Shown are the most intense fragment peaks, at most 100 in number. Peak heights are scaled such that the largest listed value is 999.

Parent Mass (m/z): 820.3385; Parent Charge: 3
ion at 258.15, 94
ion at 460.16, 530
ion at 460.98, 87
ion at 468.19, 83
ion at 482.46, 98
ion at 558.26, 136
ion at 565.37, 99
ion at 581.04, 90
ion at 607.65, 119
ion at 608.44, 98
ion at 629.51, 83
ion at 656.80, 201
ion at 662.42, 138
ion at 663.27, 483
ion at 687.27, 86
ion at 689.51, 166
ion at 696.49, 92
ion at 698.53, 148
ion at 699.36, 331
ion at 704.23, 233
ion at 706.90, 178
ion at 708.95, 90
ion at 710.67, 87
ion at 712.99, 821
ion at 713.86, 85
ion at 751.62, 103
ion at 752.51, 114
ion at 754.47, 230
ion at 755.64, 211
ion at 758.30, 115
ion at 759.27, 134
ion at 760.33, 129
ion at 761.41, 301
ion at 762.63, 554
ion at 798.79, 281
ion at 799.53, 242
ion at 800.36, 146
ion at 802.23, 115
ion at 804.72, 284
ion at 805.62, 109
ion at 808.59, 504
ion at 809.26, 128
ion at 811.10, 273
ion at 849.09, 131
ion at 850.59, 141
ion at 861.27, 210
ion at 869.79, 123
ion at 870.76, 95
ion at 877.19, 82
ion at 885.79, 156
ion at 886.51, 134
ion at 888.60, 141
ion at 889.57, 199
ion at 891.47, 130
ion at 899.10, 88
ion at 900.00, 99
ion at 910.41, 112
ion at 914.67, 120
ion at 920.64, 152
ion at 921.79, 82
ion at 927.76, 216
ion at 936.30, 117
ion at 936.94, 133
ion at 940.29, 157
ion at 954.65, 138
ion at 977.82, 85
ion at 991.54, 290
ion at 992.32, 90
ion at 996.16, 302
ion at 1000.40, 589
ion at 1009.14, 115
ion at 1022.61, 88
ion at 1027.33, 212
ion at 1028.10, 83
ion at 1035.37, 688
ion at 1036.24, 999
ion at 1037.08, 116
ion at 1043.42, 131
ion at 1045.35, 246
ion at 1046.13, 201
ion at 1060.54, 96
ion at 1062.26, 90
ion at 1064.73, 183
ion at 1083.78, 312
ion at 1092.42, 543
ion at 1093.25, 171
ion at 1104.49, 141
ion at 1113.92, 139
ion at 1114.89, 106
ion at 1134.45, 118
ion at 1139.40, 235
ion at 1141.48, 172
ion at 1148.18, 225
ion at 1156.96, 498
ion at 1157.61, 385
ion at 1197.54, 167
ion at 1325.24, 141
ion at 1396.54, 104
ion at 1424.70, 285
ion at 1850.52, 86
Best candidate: NADM(ox)SEEM(ox)QADAVDC(cam)ATQALEK
Probability correct: 0.90
Modified residues: oxidation on M4, oxidation on M8 and carbamidomethylation on C15
Chemical formula: C95H155N27O43S3
Calculated mass: 2457.9934 Da
Intensity explained: 38%
Measured neutral mass: 2457.994 Da
Order not shown by the fragments: N1-M8, D11-A12, D14-C15
Interpreted peaks: {"460.16": "y4", "689.51": "y6", "1035.37": "y9", "1134.45": "y10", "696.49": "y13++", "940.29": "b8", "1139.40": "b10", "1325.24": "b12", "663.27": "b12++", "712.99": "b13++", "850.59": "b15++", "885.79": "b16++", "936.30": "b17++", "1000.40": "b18++", "1036.24": "b19++", "1092.42": "b20++", "1156.96": "b21++", "258.15": "y2-H2O", "761.41": "b14-H2O++", "991.54": "b18-H2O++", "1083.78": "b20-H2O++", "460.98": "y4 isotope"}

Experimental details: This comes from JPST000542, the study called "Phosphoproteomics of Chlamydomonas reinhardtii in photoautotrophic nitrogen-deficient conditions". Sample details: organism: Chlamydomonas reinhardtii; material: cells; genotype: wild type; medium: photoautotrophic, nitrogen-deficient, air with 5% CO2. The protease here was trypsin. The instrument used was LTQ Orbitrap. Fragments were measured at unit resolution, so match them within 0.5 m/z.